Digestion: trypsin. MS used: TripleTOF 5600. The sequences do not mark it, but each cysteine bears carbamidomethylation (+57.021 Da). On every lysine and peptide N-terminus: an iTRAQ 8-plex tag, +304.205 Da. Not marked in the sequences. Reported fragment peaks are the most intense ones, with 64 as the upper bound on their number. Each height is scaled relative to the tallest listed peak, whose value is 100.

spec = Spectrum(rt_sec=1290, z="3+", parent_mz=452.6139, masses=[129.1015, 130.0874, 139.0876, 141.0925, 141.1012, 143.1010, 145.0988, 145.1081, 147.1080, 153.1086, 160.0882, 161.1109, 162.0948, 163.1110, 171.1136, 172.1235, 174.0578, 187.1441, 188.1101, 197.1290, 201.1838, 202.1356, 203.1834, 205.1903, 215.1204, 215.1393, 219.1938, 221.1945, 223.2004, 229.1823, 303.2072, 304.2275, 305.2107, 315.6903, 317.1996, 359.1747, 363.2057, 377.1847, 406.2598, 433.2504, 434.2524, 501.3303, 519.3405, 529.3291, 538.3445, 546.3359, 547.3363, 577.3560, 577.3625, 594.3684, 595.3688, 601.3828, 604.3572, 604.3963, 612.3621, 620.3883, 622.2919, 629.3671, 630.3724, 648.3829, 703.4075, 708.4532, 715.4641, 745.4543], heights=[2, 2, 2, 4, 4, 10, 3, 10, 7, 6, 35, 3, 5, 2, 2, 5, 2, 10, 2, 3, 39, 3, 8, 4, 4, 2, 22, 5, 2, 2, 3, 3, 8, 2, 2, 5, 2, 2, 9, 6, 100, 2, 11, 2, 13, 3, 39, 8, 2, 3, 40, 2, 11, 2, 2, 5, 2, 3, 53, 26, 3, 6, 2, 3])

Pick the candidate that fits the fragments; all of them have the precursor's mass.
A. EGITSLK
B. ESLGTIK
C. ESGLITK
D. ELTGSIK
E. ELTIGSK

E fits best.

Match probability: 99%
Annotation:
int(IG): 171.1136
int(LT-CO): 187.1441
int(LT-H2O): 197.1290
int(LT): 215.1393
cleaved tag: 305.2107
a1: 406.2598
b1: 434.2524
a2: 519.3405
b2-H2O: 529.3291
y2: 538.3445
b2: 547.3363
y3-H2O: 577.3625
y3: 595.3688
a3: 620.3883
b3-H2O: 630.3724
b3: 648.3829
y4: 708.4532